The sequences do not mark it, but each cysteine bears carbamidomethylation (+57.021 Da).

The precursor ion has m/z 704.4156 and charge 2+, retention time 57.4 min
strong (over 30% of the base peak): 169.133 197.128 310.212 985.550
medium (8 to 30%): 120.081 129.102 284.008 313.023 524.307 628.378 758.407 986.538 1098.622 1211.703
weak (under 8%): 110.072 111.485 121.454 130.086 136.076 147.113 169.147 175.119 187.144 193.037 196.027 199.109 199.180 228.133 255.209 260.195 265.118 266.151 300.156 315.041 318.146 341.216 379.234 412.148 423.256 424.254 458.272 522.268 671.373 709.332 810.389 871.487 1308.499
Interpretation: PVLLNLSFTYLK - firm
Precursor mass error: -0.5 ppm
What each peak is:
120.081	immonium F
129.102	y1-H2O
130.086	y1-NH3
136.076	immonium Y
147.113	y1
169.133	a2
197.128	b2
228.133	internal LN
260.195	y2
265.118	internal TY
310.212	b3
341.216	internal LLN
423.256	y3
524.307	y4
671.373	y5
758.407	y6
871.487	y7
1098.622	y9
1211.703	y10

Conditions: Organism: Homo sapiens. The fragmentation method was HCD.